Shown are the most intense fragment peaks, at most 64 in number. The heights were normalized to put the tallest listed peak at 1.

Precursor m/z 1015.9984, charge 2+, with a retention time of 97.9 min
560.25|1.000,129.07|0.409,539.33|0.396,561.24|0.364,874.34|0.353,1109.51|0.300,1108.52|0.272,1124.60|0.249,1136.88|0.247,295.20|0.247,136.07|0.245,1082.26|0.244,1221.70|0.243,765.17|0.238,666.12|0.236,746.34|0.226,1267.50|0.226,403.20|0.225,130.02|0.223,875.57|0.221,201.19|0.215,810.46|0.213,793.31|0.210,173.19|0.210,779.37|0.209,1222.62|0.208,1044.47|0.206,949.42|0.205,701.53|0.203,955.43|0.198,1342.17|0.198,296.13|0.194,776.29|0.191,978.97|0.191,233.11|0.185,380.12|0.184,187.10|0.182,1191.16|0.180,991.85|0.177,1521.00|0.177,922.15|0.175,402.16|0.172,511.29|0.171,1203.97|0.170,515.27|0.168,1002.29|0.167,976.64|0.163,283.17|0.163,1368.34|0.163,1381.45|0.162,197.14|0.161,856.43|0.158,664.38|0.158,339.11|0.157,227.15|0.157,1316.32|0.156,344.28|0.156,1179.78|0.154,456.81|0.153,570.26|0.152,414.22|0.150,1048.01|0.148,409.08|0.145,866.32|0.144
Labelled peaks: 560.25 (y6+) | 746.34 (y8+) | 874.34 (y10+) | 1108.52 (y12+) | 1221.70 (y13+) | 1521.00 (y15+) | 295.20 (b2+) | 511.29 (b4+) | 810.46 (b6+) | 129.07 (y1-H2O+) | 856.43 (y10-H2O+) | 1267.50 (b11-H2O+) | 561.24 (y6+ isotope) | 1222.62 (y13+ isotope)
Proposed peptide: FFTDWIISM[Oxidation]GASVPAASSK
Match probability: 0.90
Calculated mass: 2029.9819 Da | Precursor error: +0.2 ppm | Bond coverage: 7 of 18 | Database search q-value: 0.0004 | Species: Xenopus laevis | Neutral mass: 2029.982 Da | Order not shown by the fragments: T3-D4, W5-I6, S8-M9, G10-A11, S12-V13, P14-K19

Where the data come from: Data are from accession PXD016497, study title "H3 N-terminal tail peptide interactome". Sample source (organism): Xenopus laevis. Conditions of this sample: material: egg extract; extract: biotinylated H3.3 N-terminal tail peptide pull-down, streptavidin beads. Digested with trypsin. Which instrument and fragmentation? Orbitrap Fusion and HCD. Fragment masses are of low resolution, good to about 0.5 m/z.